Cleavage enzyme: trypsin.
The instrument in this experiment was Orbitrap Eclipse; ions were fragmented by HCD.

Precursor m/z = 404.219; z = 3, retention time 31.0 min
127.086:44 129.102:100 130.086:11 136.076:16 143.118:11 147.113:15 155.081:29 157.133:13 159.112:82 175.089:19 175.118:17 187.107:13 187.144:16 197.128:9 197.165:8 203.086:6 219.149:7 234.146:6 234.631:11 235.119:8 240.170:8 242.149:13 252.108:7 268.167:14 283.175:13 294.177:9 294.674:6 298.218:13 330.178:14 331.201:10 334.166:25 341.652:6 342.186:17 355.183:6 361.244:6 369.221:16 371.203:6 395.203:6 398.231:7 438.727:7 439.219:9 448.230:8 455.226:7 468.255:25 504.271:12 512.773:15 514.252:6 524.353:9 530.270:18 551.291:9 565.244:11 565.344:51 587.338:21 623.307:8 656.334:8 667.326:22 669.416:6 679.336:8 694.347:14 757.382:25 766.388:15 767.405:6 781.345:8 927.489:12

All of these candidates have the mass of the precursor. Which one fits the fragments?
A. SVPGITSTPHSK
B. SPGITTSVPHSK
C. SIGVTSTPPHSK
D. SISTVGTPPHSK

Selected: A, SVPGITSTPHSK. Matching the b and y ions to the spectrum gives 10 for A, 5 for B, 5 for C and 5 for D.

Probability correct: 0.99
Fragment matches: [(147.113, "y1"), (234.146, "y2"), (371.203, "y3"), (468.255, "y4"), (234.631, "y4++"), (656.334, "y6"), (757.382, "y7"), (927.489, "y9"), (512.773, "y10++"), (342.186, "y10+++"), (187.107, "b2"), (129.102, "y1-H2O"), (130.086, "y1-NH3"), (551.291, "y5-H2O"), (159.112, "a2"), (268.167, "int. PGI")]